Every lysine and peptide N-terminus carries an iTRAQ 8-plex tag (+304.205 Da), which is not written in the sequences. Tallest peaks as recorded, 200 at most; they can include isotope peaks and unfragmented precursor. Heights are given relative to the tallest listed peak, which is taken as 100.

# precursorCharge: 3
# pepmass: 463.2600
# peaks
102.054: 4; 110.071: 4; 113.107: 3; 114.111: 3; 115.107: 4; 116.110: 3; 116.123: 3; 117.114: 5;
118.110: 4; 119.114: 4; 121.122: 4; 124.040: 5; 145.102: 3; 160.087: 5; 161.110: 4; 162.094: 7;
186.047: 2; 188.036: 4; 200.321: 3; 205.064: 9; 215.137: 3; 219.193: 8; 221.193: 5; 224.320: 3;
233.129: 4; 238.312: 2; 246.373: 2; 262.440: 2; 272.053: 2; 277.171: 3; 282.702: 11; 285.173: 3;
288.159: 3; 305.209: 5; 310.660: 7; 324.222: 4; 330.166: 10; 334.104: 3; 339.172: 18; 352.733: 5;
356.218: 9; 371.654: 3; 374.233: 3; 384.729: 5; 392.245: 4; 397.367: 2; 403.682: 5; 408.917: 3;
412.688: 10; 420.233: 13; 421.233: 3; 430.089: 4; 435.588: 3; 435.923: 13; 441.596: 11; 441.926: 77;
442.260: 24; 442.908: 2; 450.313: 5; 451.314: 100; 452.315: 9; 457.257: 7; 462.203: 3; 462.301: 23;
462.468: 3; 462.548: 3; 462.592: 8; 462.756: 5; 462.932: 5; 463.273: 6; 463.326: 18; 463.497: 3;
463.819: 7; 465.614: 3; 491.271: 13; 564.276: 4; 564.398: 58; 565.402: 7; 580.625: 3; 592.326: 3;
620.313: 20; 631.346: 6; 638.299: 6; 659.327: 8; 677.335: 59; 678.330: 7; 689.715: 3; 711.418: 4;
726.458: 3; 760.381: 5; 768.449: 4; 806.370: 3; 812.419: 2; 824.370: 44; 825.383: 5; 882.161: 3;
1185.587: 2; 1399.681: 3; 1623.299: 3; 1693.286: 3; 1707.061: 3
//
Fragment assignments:
  102.05 E immonium
  113.11 tag reporter
  114.11 tag reporter
  115.11 tag reporter
  116.11 tag reporter
  117.11 tag reporter
  118.11 tag reporter
  119.11 tag reporter
  121.12 tag reporter
  205.06 internal GM[+15.9949]
  282.70 y2++
  305.21 intact tag
  324.22 y3-CH4SO++
  334.10 internal EGM[+15.9949]
  352.73 y4-CH4SO++
  356.22 y3++
  384.73 y4++
  392.25 a1+
  420.23 b1+
  421.23 b1+ 13C
  441.93 p-CH4SO+++
  442.26 p-CH4SO+++ 13C
  451.31 y1+
  452.32 y1+ 13C
  457.26 p-H2O+++
  491.27 b2+
  564.40 y2+
  565.40 y2+ 13C
  620.31 b3+
  659.33 b4-H2O+
  677.34 b4+
  768.45 y4+
  824.37 b5+
Ranked matches:
* N[+0.9840]AEGM[+15.9949]LK (very high, 99%)
Elemental formula: C45[13C]14H102N14[15N]2O19S; Monoisotopic mass: 1386.7638 Da; Protein match: Uncharacterized protein (PTTT1_LOCUS47237, A0A8J9TLQ0); Residues: 81-87; Species: Phaeodactylum tricornutum; Observed mass: 1386.758 Da

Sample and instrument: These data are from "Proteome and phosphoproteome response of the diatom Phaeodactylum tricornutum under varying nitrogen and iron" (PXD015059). Sample species: Phaeodactylum tricornutum. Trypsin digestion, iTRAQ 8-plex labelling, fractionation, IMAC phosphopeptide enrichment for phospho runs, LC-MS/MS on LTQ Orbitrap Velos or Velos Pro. Experimental condition: material: cells. Proteolysis was carried out with trypsin. Measured on LTQ Orbitrap Velos.